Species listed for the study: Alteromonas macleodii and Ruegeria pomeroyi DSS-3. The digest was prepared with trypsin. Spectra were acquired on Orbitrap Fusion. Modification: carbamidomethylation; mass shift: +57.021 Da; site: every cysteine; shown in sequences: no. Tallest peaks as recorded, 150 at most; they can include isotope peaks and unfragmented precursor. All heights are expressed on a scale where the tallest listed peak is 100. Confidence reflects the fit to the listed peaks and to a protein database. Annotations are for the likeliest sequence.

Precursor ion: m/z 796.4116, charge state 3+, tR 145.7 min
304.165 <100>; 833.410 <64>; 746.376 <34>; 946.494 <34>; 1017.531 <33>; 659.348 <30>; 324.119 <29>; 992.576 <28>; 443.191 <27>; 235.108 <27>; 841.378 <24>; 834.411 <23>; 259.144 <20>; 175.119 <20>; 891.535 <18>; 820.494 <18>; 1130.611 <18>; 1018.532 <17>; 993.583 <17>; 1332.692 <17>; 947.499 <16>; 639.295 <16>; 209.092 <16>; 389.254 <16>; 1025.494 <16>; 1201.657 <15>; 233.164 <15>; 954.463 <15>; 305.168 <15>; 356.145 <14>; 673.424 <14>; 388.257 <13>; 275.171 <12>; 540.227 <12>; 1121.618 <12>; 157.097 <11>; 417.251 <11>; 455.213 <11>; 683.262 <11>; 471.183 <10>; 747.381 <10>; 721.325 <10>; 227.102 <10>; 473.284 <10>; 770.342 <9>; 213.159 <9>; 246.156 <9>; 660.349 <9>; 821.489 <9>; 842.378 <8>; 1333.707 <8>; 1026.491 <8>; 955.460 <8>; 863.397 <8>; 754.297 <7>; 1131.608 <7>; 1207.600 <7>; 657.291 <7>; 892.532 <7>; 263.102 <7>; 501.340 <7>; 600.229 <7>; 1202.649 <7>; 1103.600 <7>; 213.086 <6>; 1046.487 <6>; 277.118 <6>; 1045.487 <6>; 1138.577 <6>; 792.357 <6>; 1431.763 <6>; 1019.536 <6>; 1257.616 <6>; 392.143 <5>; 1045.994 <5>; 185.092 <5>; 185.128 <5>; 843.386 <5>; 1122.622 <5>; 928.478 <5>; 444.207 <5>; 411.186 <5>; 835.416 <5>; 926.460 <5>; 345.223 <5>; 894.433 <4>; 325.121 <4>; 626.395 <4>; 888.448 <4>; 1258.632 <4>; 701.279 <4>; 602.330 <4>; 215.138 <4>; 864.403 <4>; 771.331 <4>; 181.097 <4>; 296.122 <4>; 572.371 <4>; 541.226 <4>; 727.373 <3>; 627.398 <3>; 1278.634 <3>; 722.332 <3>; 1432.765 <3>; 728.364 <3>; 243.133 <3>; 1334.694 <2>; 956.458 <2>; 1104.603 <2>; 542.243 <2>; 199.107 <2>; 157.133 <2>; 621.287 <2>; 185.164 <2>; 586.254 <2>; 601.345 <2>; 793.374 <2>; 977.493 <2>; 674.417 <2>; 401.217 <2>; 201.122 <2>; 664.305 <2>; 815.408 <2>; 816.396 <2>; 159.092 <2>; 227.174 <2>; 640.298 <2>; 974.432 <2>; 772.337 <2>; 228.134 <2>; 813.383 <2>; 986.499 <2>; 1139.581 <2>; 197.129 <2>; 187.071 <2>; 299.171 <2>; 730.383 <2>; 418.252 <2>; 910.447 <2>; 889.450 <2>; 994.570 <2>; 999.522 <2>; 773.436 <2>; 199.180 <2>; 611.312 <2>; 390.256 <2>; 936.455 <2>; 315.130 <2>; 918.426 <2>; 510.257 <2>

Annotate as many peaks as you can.
304.17 is b3; 833.41 is y8; 746.38 is y7; 946.49 is y9; 1017.53 is y10; 659.35 is y6; 834.41 is y8+i; 175.12 is y1; 1130.61 is y11; 1018.53 is y10+i; 1332.69 is y13; 947.50 is y9+i; 639.30 is internal-PSPEEV; 209.09 is internal-PE-H2O; 389.25 is a4; 1201.66 is y12; 305.17 is b3+i; 356.15 is internal-PEE; 540.23 is internal-PSPEE; 157.10 is b2; 417.25 is b4; 455.21 is internal-PEEV; 747.38 is y7+i; 227.10 is internal-PE; 473.28 is y4; 246.16 is y2; 660.35 is y6+i; 1333.71 is y13+i; 1131.61 is y11+i; 657.29 is internal-PEEVMA; 1431.76 is y14; 1019.54 is y10+2i; 1257.62 is b12; 185.09 is internal-PS; 185.13 is internal-AL; 928.48 is y9-H2O; 411.19 is internal-PSPE; 835.42 is y8+2i; 345.22 is y3; 602.33 is y5; 541.23 is internal-PSPEE+i; 1432.77 is y14+i; 728.36 is y7-H2O; 199.11 is internal-PE-CO; 157.13 is internal-AL-CO; 586.25 is internal-PEEVM; 201.12 is internal-LS; 815.41 is y8-H2O; 640.30 is internal-PSPEEV+i; 228.13 is internal-QV; 187.07 is internal-GE; 299.17 is internal-QVA; 418.25 is b4+i; 999.52 is y10-H2O; 390.26 is a4+i; 315.13 is internal-GEQ

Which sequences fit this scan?
GVFIPSPEEVMALALSSGEQVAR
Assignment confidence: very strong

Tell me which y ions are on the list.
y1, y2, y3, y4, y5, y6, y7, y8, y9, y10, y11, y12, y13 and y14.